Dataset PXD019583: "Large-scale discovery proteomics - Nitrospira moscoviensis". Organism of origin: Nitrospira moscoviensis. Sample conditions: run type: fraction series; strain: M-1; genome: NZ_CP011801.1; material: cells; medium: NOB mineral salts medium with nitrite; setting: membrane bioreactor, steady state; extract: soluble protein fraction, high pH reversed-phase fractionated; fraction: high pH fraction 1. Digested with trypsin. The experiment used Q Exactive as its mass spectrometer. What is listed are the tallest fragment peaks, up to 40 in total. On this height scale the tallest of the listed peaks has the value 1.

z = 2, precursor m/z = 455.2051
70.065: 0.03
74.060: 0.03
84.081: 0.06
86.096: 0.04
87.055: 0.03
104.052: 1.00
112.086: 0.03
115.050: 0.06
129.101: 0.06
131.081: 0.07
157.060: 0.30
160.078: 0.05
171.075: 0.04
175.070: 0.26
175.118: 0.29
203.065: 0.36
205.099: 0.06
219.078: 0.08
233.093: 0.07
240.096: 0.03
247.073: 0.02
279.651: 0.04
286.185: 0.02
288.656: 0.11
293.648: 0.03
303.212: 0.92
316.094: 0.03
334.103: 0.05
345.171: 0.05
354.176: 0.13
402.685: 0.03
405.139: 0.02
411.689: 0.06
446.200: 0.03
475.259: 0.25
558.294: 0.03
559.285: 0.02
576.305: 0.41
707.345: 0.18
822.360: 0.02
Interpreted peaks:
ion	m/z
y_1	175.118
y_2	303.212
y_4	475.259
y_5	576.305
y_5 2+	288.656
y_6	707.345
y_6 2+	354.176
y_7 2+	411.689
b_2	203.065
b_3	334.103
y_2-NH3	286.185
y_5-H2O	558.294
y_5-NH3	559.285
y_5-H2O 2+	279.651
y_6-H2O 2+	345.171
y_7-H2O 2+	402.685
b_3-H2O	316.094
a_2	175.070
precursor-H2O 2+	446.200
int. MT-CO	205.099
int. DM-CO	219.078
int. MT	233.093
int. DM	247.073
int. DMTG	405.139
imm(T)	74.060
imm(K-NH3)	84.081
imm(M)	104.052
imm(R-NH3)	112.086
Possible peptides:
1. SDMTGDKR (almost certain, 99%)
Modified residues: none | Calculated mass: 908.4022 Da | Intensity explained: 86% | Precursor neutral mass: 908.396 Da | Termini: one end was not made by the enzyme | Residues the ladder does not order: G5-D6